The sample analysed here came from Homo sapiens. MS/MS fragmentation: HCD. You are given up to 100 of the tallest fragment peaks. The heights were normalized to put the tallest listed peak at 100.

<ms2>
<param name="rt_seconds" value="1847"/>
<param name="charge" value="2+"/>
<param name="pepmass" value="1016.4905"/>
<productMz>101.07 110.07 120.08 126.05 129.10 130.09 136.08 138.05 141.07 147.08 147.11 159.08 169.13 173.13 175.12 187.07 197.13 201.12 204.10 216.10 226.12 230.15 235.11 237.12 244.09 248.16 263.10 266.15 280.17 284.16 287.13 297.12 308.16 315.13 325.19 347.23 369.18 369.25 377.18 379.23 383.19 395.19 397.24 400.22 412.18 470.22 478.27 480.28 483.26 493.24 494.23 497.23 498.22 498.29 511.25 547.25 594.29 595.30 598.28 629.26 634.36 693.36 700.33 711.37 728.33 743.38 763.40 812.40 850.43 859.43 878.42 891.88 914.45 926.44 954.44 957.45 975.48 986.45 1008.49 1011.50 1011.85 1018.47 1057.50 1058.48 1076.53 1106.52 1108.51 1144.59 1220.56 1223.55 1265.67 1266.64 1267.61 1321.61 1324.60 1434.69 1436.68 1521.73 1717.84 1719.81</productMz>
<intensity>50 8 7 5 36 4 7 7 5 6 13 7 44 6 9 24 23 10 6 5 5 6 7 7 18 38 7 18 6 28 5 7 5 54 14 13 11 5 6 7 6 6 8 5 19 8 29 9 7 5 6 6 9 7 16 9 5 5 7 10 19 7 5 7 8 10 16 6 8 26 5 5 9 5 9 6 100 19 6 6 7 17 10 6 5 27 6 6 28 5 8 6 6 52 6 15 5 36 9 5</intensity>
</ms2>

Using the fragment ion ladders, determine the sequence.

The neutral mass calculated from the precursor m/z 1016.4905 and charge 2+ is 2030.966 Da.

Series: y; read from: C-terminus; start: water plus a proton (19.018):
y1 147.11: +128.09 = K
y2 248.16: +101.05 = T
y3 347.23: +99.07 = V
y4 478.27: +131.04 = M
y? 634.36: +156.09 = possibly R, or G + V (order not shown)
y? 763.40: +129.04 = E
y? 878.42: +115.02 = D
y? 975.48: +97.06 = P
y? 1106.52: +131.04 = M
y? 1220.56: +114.04 = N
y? 1321.61: +101.05 = T
y? 1434.69: +113.08 = L/I
y? 1521.73: +87.04 = S
y? 1717.84: +196.11 = possibly P + V (order not shown)
From the final y ion to the whole peptide (MH+): 314.13 = possibly Q + W (order not shown)

b series, reading in from the N-terminus, initial value a proton (1.007):
b? 187.07: +186.06 = possibly W, or A + D, or E + G (order not shown)
b? 315.13: +128.06 = Q
b? 412.18: +97.05 = P
b? 511.25: +99.07 = V
b? 598.28: +87.03 = S
b? 711.37: +113.09 = L/I
b? 1057.50: +346.13 = unidentified residues

Partial sequence: (186.06 Da)QPVSLTNMPDE(156.09 Da)MVTK. I and L are not distinguished.

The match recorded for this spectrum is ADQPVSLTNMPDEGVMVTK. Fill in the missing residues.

186.06 Da is AD, whose residues add up to 186.064.
156.09 Da is GV, whose residues add up to 156.090.
The whole peptide comes to 2030.965 Da, against 2030.966 measured.

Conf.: confident, 99%
Interpreted peaks:
101.07: Imm-Q
129.10: y1-H2O
130.09: y1-NH3
147.11: y1
159.08: a2
169.13: internal PV-CO
173.13: internal SL-CO
187.07: b2
197.13: internal PV
201.12: internal SL
216.10: internal TN
226.12: internal QP
230.15: y2-H2O
244.09: internal DQ
248.16: y2
266.15: internal PVS-H2O
284.16: internal PVS
287.13: a3
297.12: b3-H2O
315.13: b3
325.19: internal QPV
347.23: y3
397.24: internal PVSL
412.18: b4
478.27: y4
483.26: a5
493.24: b5-H2O
494.23: b5-NH3
498.22: internal PDEGV
498.29: internal PVSLT
511.25: b5
598.28: b6
629.26: internal PDEGVM
634.36: y6
693.36: b7-H2O
711.37: b7
763.40: y7
850.43: y16-H2O++
859.43: y16++
878.42: y8
914.45: y17-H2O++
975.48: y9
1057.50: b10
1106.52: y10
1220.56: y11
1321.61: y12
1434.69: y13
1521.73: y14
1717.84: y16